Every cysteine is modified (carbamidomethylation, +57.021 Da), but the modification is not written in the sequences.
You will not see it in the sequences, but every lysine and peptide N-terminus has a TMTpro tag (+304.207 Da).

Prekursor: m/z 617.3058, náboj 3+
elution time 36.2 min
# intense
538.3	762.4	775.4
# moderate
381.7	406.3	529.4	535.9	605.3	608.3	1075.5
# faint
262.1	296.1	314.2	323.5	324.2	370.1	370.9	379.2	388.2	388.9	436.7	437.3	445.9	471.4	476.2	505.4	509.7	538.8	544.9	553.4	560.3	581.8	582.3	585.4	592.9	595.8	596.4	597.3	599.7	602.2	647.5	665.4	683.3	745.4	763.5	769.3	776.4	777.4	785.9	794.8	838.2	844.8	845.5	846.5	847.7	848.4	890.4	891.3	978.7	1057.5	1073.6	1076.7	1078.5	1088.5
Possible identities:
- TPGSQPSEPCSGVSR [99%]
Modified residues: only the fixed ones; Formula: C69[13C]7H125N21[15N]2O28S; Calculated mass: 1848.8961 Da; Share of listed intensity explained: 63%; Bonds covered: 8 of 14; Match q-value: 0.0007; Protein: Microtubule-associated protein 4 (Map4, P27546); Location: 627-641; Taxon: Mus musculus; Order taken from the database: P2-G3, S4-Q5, P6-S7, S11-V13, S14-R15
Identified fragments:
262.1 y2
505.4 y5
665.4 y6
762.4 y7
381.7 y7²⁺
891.3 y8
1075.5 y10
538.3 y10²⁺
406.3 b1
560.3 b3
775.4 b5
1088.5 b8
544.9 b8²⁺
794.8 b13²⁺
529.4 y10-H2O²⁺
471.4 b7-H2O²⁺
535.9 b8-H2O²⁺
763.5 y7 iso1
776.4 b5 iso1
1076.7 y10 iso1

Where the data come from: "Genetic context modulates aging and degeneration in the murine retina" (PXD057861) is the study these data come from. This sample is of Mus musculus origin. The sample: material: retina; mixed conditions: nine mouse strains at 4, 12 and 18 months, both sexes, plus pooled carrier channel. Enzyme: trypsin. Acquired on Orbitrap Eclipse with CID. Fragment tolerance: 0.5 m/z.